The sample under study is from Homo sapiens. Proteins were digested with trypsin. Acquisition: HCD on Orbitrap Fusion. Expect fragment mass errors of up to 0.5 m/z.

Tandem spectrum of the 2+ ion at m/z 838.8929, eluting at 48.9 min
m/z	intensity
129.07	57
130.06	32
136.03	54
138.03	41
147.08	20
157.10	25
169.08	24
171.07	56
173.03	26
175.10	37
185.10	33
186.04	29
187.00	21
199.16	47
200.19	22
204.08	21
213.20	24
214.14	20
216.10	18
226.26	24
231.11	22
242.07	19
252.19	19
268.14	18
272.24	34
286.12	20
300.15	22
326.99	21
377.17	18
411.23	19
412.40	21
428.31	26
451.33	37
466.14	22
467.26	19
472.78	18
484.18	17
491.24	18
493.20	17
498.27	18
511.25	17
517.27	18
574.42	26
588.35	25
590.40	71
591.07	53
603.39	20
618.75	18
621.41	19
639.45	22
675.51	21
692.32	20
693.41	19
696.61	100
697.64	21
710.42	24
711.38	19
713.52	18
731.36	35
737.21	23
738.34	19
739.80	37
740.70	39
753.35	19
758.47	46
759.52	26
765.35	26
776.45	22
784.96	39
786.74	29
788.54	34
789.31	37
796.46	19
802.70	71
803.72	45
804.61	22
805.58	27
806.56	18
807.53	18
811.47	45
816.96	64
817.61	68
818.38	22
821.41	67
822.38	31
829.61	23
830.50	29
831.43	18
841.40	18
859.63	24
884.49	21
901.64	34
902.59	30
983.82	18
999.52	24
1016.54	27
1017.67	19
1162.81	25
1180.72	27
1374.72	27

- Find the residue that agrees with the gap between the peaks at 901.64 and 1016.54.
  That is a gap of 114.90, so it matches aspartate (D) (residue mass 115.03).

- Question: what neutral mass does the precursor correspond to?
  From (m/z − 1.00728) × 2 we get 1675.771 Da.

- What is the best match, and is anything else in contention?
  {"TPSPDYDFYYRPR": 0.99}

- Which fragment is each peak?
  {"136.03": "Imm-Y", "157.10": "y1-H2O", "171.07": "a2", "175.10": "y1", "199.16": "b2", "268.14": "b3-H2O", "272.24": "y2", "286.12": "b3", "411.23": "y3-NH3", "428.31": "y3", "451.33": "y6^2", "498.27": "b5", "574.42": "y4-NH3", "590.40": "y8^2", "696.61": "y10^2", "739.80": "y11^2", "776.45": "b7", "788.54": "y12^2", "884.49": "y6-NH3", "901.64": "y6", "999.52": "y7-NH3", "1016.54": "y7", "1017.67": "y7+i"}

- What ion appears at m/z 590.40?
  m/z 590.40 is identified as y8^2, representing the last 8 residues (YDFYYRPR), charge 2+.